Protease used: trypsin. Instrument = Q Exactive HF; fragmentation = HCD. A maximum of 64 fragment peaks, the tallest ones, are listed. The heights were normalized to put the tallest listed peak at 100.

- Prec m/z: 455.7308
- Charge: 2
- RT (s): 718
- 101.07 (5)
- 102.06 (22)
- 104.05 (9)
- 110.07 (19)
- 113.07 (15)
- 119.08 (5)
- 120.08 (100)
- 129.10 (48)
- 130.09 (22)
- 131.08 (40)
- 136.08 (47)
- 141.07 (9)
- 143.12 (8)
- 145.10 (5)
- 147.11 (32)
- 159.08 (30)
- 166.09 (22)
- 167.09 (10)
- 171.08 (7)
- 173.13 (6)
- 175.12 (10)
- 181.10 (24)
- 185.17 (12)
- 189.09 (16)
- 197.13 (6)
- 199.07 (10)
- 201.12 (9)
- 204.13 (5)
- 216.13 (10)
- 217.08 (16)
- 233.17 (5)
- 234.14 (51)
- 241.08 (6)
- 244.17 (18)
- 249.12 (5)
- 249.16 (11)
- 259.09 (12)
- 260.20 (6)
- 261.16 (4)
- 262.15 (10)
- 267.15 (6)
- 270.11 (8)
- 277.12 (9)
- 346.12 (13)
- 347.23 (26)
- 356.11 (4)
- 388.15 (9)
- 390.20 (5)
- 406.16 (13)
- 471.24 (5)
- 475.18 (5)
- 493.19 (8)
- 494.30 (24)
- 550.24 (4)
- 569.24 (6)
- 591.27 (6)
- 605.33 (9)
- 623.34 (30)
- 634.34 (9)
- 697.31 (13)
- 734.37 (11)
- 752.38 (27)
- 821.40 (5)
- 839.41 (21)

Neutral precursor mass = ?
The m/z less the proton mass (1.00728), all multiplied by 2, is 909.447 Da.

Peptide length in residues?
A total of 8 residues.

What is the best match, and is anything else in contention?
ASEEFLSK
Match confidence: 99%
Also possible: -

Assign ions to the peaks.
102.06 E immonium, 120.08 F immonium, 129.10 y1-H2O, 130.09 y1-NH3, 131.08 a2, 141.07 b2-H2O, 147.11 y1, 159.08 b2, 173.13 internal LS-CO, 189.09 internal SE-CO, 199.07 internal SE-H2O, 201.12 internal LS, 216.13 y2-H2O, 217.08 internal SE, 233.17 internal FL-CO, 234.14 y2, 241.08 internal EE-H2O, 249.12 internal EF-CO, 259.09 internal EE, 261.16 internal FL, 270.11 b3-H2O, 277.12 internal EF, 346.12 internal SEE, 347.23 y3, 388.15 internal EEF-H2O, 390.20 internal EFL, 406.16 internal EEF, 493.19 internal SEEF, 494.30 y4, 605.33 y5-H2O, 623.34 y5, 734.37 y6-H2O, 752.38 y6, 821.40 y7-H2O, 839.41 y7

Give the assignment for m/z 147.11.
That peak, m/z 147.11, is y1: the last residue (K), charge 1+.